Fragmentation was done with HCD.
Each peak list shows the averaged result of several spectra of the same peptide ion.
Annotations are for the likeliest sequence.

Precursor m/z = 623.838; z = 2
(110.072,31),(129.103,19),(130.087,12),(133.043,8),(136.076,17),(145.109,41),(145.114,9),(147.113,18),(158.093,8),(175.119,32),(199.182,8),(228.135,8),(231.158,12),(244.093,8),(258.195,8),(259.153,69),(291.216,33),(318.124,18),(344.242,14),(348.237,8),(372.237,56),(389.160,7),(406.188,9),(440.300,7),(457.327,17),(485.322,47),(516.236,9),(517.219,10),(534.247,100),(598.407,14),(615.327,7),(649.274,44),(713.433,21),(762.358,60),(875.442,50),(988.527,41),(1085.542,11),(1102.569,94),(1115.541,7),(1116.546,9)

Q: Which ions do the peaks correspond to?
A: 534.247: y4, 259.153: b1, 762.358: y6, 372.237: b2, 875.442: y7, 485.322: b3, 649.274: y5, 145.109: intact tag, 988.527: y8, 175.119: y1, 713.433: b5, 318.124: y2-NH3, 457.327: a3, 344.242: a2, 598.407: b4, 231.158: a1, 517.219: y4-NH3, 406.188: y3, 516.236: y4-H2O, 158.093: y1-NH3, 244.093: internal DQ, 133.043: imm. C(cam), 389.160: y3-NH3, 615.327: precursor-NH3²⁺

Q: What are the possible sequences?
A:
1) [+144.1021]-NLLIDQAC[+57.0215]R: 99%

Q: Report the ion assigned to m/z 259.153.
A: m/z 259.153 is labelled b1, which refers to the first residue (N), charge 1+.

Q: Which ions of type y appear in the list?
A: y1, y3, y4, y5, y6, y7 and y8.

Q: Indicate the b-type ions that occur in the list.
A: b1, b2, b3, b4 and b5.